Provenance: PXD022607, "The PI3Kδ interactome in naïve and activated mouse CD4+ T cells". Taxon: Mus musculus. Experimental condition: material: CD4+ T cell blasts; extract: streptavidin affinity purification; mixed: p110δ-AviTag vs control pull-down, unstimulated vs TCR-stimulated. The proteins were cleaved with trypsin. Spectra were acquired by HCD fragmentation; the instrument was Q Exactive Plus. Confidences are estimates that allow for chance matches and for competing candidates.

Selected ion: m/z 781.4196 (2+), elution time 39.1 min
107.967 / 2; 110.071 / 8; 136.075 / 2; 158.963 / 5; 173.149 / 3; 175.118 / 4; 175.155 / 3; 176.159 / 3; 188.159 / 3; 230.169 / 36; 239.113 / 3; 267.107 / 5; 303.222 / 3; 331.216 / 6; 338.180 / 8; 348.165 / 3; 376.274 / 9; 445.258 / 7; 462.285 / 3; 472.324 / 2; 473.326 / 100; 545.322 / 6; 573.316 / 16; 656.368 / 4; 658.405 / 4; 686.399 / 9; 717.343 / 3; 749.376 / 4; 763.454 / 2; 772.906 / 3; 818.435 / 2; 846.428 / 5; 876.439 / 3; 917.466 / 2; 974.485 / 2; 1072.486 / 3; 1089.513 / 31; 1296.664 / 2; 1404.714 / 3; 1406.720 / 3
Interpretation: [TMT6plex]-TNQIC[Carbamidomethyl]AGDPK[TMT6plex] (99%)
Theoretical neutral mass: 1560.8336 Da
Precursor error: -5.7 ppm
Intensity explained: 76%
Bonds covered: 9 of 9
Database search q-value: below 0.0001
From protein: Granzyme B(G,H) (Gzmb, P04187)
Position in protein: 184-193
Species: Mus musculus
Neutral mass: 1560.825 Da
Order not fixed by the main ion series: none
Peak identities: tag ion (230.169) | a1 (303.222) | b1 (331.216) | y1 (376.274) | b2 (445.258) | y2 (473.326) | a3 (545.322) | b3 (573.316) | a4 (658.405) | b4 (686.399) | precursor-NH3++ (772.906) | a5 (818.435) | b5 (846.428) | y6 (876.439) | b6 (917.466) | b7 (974.485) | b8-NH3 (1072.486) | b8 (1089.513)